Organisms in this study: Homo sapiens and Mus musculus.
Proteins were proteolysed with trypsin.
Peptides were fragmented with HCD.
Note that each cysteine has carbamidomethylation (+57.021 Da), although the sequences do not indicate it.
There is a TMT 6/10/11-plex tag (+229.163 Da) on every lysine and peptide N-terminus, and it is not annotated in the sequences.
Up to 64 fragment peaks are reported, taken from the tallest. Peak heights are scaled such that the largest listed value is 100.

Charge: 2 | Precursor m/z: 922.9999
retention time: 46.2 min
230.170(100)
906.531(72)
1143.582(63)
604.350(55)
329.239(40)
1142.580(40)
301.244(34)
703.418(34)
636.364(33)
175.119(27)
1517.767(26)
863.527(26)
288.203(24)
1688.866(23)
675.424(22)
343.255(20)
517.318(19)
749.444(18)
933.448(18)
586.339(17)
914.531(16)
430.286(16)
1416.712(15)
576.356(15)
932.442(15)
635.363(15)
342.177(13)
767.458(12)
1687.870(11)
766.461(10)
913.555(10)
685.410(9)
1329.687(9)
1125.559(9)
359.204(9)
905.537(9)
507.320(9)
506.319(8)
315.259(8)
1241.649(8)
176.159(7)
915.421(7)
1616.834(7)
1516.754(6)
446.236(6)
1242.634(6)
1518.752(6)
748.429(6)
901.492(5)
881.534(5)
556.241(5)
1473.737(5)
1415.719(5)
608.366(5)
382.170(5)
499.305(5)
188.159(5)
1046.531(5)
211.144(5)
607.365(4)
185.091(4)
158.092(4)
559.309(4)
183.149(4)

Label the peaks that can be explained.
175.119 y1, 359.204 y3, 446.236 y4, 932.442 y10, 1142.580 y12, 1241.649 y13, 1415.719 y15, 1516.754 y16, 329.239 b1, 430.286 b2, 517.318 b3, 604.350 b4, 703.418 b5, 913.555 b7, 158.092 y1-NH3, 342.177 y3-NH3, 915.421 y10-NH3, 1125.559 y12-NH3, 499.305 b3-H2O, 586.339 b4-H2O, 685.410 b5-H2O, 301.244 a1, 576.356 a4, 675.424 a5, 230.170 cleaved tag, 933.448 y10 13C

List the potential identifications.
VTSSVPLPSGGTSSPSR
How sure: very strong

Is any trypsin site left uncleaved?
None.

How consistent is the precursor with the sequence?
Since the calculated m/z is 922.9994, the error works out to +0.5 ppm.

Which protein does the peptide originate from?
Sorting nexin-17 (Snx17, Q8BVL3, Mus musculus), residues 323 to 339.

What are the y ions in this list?
y1, y3, y4, y10, y12, y13, y15 and y16.